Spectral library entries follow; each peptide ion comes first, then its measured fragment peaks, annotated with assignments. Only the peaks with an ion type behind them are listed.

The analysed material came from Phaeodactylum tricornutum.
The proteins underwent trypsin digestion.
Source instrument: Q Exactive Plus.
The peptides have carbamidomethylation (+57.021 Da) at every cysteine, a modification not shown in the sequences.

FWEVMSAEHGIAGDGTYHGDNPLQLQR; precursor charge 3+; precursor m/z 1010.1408
306.158 65 a(2)
334.153 89 b(2)
463.196 77 b(3)
562.258 14 b(4)
589.307 21 y(10)^2
754.452 35 y(6)
807.395 17 y(14)^2
868.501 67 y(7)
871.401 18 y(16)^2
956.464 43 y(18)^2
1025.008 45 y(19)^2
1040.548 100 y(9)
1160.559 14 y(10)-NH3
1168.559 17 y(22)^2
1169.062 41 y(22)^2 iso1
1177.606 36 y(10)
1234.067 43 y(23)^2
1283.610 14 y(24)^2
1287.601 17 b(11)
1340.646 17 y(11)
1498.752 17 y(13)
1670.810 17 y(15)
1741.823 19 y(16)
Probability: 99%

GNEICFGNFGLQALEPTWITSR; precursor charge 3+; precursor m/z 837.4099
175.118 27 y(1)
185.127 5 internal-AL
197.127 7 internal-IT-H2O
200.103 4 internal-QA
215.137 10 internal-IT
226.081 4 internal-NE-H2O
242.149 11 internal-LQ
243.132 6 internal-EI
244.092 5 internal-NE
284.087 16 b(3)-NH3
301.113 36 b(3)
319.137 4 internal-FGN
363.196 13 y(3)
397.169 4 b(4)-NH3
414.194 6 b(4)
430.729 4 y(7)^2
476.280 14 y(4)
662.360 12 y(5)
763.409 7 y(6)
860.460 100 y(7)
971.497 5 y(8)-H2O
972.466 6 y(8)-NH3
989.502 37 y(8)
1102.582 20 y(9)
1173.622 20 y(10)
1301.668 7 y(11)
Probability: 99%

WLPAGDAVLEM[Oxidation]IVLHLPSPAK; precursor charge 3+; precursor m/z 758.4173
159.092 22 W immonium
226.119 10 internal-PAG
244.093 10 internal-AGD
272.176 100 a(2)
284.197 28 internal-AVL
300.171 17 b(2)
315.132 6 internal-AGDA
315.202 32 y(3)
341.146 33 internal-PAGD
343.161 6 internal-GDAV
390.169 6 internal-LEM[Oxidation]
402.235 7 y(4)
412.181 24 internal-PAGDA
481.278 8 y(5)-H2O
499.287 56 y(5)
511.251 27 internal-PAGDAV
612.371 22 y(6)
658.696 9 y(19)^3
732.421 6 y(13)^2
749.430 24 y(7)
862.515 22 y(8)
871.498 5 y(17)-CH4SO^2
903.496 9 y(17)^2
939.014 8 y(18)^2
955.540 9 y(19)-CH4SO^2
961.584 18 y(9)
987.540 17 y(19)^2
1074.668 11 y(10)
1157.706 10 y(11)-CH4SO
1221.707 8 y(11)
1286.749 11 y(12)-CH4SO
1350.746 10 y(12)
1399.834 13 y(13)-CH4SO
1463.827 13 y(13)
Probability: 99%